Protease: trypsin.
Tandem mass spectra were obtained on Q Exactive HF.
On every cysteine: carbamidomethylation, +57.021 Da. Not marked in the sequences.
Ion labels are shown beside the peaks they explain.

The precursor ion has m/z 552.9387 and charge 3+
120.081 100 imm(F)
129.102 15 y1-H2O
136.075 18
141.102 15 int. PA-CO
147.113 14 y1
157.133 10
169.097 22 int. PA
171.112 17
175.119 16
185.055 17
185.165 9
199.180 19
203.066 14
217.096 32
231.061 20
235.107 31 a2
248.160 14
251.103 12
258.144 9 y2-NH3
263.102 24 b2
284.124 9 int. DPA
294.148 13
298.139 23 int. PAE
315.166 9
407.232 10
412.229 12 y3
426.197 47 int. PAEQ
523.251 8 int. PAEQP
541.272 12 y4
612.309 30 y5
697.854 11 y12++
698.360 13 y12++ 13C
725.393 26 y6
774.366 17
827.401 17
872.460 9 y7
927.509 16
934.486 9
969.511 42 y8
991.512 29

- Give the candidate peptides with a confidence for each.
  FDPAEQPFLAEHQK
Posterior probability: 0.99

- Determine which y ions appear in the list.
  y1, y3, y4, y5, y6, y7, y8 and y12.

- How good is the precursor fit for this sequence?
  A theoretical m/z of 552.9387 puts the error at -0.1 ppm.